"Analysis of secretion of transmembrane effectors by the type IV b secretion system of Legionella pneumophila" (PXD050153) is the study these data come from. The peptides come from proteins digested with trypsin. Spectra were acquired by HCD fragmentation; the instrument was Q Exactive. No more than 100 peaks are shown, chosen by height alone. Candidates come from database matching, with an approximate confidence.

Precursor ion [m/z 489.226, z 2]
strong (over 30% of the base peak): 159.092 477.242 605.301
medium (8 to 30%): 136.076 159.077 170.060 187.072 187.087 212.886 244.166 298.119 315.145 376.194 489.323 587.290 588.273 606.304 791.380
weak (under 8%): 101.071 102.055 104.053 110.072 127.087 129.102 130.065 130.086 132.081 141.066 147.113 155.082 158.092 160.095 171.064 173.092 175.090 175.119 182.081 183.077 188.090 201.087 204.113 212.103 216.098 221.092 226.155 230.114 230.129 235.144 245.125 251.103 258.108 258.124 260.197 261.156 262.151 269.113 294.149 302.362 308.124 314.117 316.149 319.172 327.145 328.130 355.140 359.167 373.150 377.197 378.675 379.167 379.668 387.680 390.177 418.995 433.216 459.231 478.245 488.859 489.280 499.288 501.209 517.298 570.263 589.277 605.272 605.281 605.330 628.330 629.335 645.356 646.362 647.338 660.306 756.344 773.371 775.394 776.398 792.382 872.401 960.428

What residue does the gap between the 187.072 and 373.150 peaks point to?
Between the peaks lies a gap of 186.078, matching tryptophan (W), for which the residue mass is 186.079.

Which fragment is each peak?
175.119 [y1 +R], 262.151 [y2 +S], 319.172 [y3 +G], 376.194 [y4 +G], 477.242 [y5 +T], 605.301 [y6 +Q], 791.380 [y7 +W], 187.072 [b2 +DA], 373.150 [b3 +W], 501.209 [b4 +Q], 158.092 [y1-NH3], 245.125 [y2-NH3], 359.167 [y4-NH3], 459.231 [y5-H2O], 587.290 [y6-H2O], 588.273 [y6-NH3], 294.149 [y6-H2O++], 773.371 [y7-H2O], 387.680 [y7-NH3++], 355.140 [b3-H2O], 159.077 [a2], 212.103 [int QT-H2O], 216.098 [int TGG], 230.114 [int QT], 230.129 [int AW-CO], 258.124 [int AW], 315.145 [int WQ], 101.071 [imm Q], 159.092 [imm W], 160.095 [imm W isotope], 316.149 [int WQ isotope], 377.197 [y4 isotope], 478.245 [y5 isotope], 589.277 [y6-NH3 isotope], 606.304 [y6 isotope], 792.382 [y7 isotope]

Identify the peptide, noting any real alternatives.
  DAWQTGGSR	99%

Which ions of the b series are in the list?
b2, b3 and b4.

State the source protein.
serine-type D-Ala-D-Ala carboxypeptidase (JBK99_02155, A0A4T1ZLM0), residues 137 to 145 (other genes whose proteins hold it: 4).

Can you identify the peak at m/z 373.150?
It is b3 at m/z 373.150: the first 3 residues (DAW), charge 1+.

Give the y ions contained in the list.
y1, y2, y3, y4, y5, y6 and y7.